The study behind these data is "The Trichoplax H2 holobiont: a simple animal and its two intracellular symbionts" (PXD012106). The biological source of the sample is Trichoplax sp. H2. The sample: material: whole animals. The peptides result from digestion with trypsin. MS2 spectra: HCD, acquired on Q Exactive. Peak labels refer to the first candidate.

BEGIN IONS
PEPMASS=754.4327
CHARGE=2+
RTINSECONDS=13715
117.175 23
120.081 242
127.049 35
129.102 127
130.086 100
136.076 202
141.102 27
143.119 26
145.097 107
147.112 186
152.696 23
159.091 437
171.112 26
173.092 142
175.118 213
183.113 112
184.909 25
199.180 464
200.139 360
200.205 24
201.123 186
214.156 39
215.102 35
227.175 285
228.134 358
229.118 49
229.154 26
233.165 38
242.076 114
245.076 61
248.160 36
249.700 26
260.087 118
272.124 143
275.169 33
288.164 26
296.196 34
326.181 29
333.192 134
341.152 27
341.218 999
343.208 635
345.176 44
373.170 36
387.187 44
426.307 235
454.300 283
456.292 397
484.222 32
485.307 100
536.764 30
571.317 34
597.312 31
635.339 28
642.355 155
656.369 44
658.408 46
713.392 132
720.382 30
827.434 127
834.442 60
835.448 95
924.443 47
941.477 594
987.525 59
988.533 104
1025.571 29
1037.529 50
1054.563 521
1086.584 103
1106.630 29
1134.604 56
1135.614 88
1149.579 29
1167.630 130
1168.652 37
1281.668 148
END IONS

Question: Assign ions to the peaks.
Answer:
ion	m/z
y1	175.118
a2	199.180
internal-IN-CO	200.139
internal-DI-CO	201.123
b2	227.175
internal-IN	228.134
internal-DI	229.118
y3-NH3	326.181
b3	341.218
y3	343.208
a4	426.307
b4	454.300
y4	456.292
y5	571.317
y6	642.355
y7	713.392
y8	827.434
y9-NH3	924.443
y9	941.477
y10-NH3	1037.529
y10	1054.563

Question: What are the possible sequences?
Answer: LINIINNAADIPAR
Est. probability: 99%
Looks chimeric with: GSDIFGGNTPLSITK, charge 2, m/z 753.89; its peaks: y1 147.112, y2 248.160, b3 260.087, b4 373.170, y6 658.408, y11 1134.604